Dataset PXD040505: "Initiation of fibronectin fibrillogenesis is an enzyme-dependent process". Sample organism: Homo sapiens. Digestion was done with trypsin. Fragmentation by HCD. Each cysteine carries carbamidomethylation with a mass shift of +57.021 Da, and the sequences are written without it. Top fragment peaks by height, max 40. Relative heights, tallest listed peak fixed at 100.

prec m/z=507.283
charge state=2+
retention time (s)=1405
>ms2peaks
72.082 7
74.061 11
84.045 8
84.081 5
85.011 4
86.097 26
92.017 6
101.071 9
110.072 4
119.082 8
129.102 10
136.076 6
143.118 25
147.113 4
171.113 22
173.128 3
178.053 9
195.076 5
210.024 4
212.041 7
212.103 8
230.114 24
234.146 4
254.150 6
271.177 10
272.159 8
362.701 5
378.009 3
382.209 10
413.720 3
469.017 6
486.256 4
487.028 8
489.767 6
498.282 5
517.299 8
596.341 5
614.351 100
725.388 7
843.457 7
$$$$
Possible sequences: {"GLTQPPSVSK": "confident, 99%"}
Formula: C44H76N12O15 | Theoretical neutral mass: 1012.5553 Da | Observed mass: 1012.551 Da | Specificity: one end was not made by the enzyme | Order taken from the database: G1-L2, P6-V8
Explained peaks: 147.113 y1 | 234.146 y2 | 517.299 y5 | 614.351 y6 | 843.457 y8 | 171.113 b2 | 272.159 b3 | 129.102 y1-H2O | 596.341 y6-H2O | 725.388 y7-NH3 | 362.701 y7-H2O++ | 413.720 y8-NH3++ | 254.150 b3-H2O | 382.209 b4-H2O | 143.118 a2 | 498.282 prec-H2O++ | 212.103 int(TQ-H2O) | 230.114 int(TQ) | 72.082 imm(V) | 74.061 imm(T) | 84.045 imm(Q-NH3) | 84.081 imm(K-NH3) | 86.097 imm(L/I) | 101.071 imm(Q)